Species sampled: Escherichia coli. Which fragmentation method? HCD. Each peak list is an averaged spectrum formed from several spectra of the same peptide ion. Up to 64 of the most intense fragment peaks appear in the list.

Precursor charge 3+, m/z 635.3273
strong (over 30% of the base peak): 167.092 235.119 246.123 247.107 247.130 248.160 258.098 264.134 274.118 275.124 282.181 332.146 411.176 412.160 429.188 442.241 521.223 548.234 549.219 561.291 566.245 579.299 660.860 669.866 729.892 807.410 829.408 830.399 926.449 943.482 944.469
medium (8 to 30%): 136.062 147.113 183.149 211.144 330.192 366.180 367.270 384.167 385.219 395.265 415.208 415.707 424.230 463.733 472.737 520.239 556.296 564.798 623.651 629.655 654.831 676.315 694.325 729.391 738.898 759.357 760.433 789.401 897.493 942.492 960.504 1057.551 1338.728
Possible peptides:
  QYHHPLAIHLDHH[Carbamidomethyl]TK (tentative)
  QYHHPLAIHLDH[Carbamidomethyl]HTK (tentative)
Positional isomers that this scan does not fully resolve.
Species: Escherichia coli
Ions assigned for the leading candidate: 147.113 = y1+, 248.160 = y2+, 442.241 = y3+, 579.299 = y4+, 694.325 = y5+, 807.410 = y6+, 944.469 = y7+, 472.737 = y7++, 1057.551 = y8+, 564.798 = y9++, 1338.728 = y11+, 669.866 = y11++, 429.188 = b3+, 566.245 = b4+, 960.504 = b8+, 424.230 = y3-H2O+, 561.291 = y4-H2O+, 676.315 = y5-H2O+, 789.401 = y6-H2O+, 463.733 = y7-H2O++, 660.860 = y11-H2O++, 729.391 = y12-H2O++, 274.118 = b2-H2O+, 411.176 = b3-H2O+, 412.160 = b3-NH3+, 548.234 = b4-H2O+, 549.219 = b4-NH3+, 759.357 = b6-NH3+, 829.408 = b7-H2O+, 830.399 = b7-NH3+, 415.208 = b7-H2O++, 942.492 = b8-H2O+, 943.482 = b8-NH3+, 654.831 = b11-NH3++, 264.134 = a2+, 629.655 = precursor-NH3+++, 183.149 = PL-CO internal, 211.144 = PL internal, 235.119 = HP internal, 247.130 = HH-CO internal, 275.124 = HH internal, 282.181 = PLA internal, 332.146 = HH[Carbamidomethyl] internal, 366.180 = HLD internal, 395.265 = PLAI internal, 729.892 = y12-H2O++ 13C